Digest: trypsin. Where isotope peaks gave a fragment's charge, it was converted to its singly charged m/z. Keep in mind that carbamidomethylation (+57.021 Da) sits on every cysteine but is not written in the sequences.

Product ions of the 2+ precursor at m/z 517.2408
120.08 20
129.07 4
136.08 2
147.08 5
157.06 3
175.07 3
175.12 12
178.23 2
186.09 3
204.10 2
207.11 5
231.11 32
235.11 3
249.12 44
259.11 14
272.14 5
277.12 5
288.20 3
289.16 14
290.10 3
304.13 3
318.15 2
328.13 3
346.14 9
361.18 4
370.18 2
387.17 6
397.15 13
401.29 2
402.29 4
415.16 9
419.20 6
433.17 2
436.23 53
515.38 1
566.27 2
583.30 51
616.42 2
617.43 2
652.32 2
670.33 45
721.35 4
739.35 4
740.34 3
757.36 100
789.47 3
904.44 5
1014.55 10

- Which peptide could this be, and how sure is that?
  1) EFSSFFNR [99%]

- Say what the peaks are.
  120.08 [Imm-F], 147.08 [internal-SS-CO], 157.06 [internal-SS-H2O], 175.07 [internal-SS], 175.12 [y_1], 207.11 [internal-FS-CO], 235.11 [internal-FS], 249.12 [a_2], 259.11 [b_2-H2O], 272.14 [y_2-NH3], 277.12 [b_2], 289.16 [y_2], 346.14 [b_3-H2O], 370.18 [y_6-H2O²⁺], 419.20 [y_3-NH3], 433.17 [b_4-H2O], 436.23 [y_3], 566.27 [y_4-NH3], 583.30 [y_4], 652.32 [y_5-H2O], 670.33 [y_5], 739.35 [y_6-H2O], 740.34 [y_6-NH3], 757.36 [y_6], 904.44 [y_7]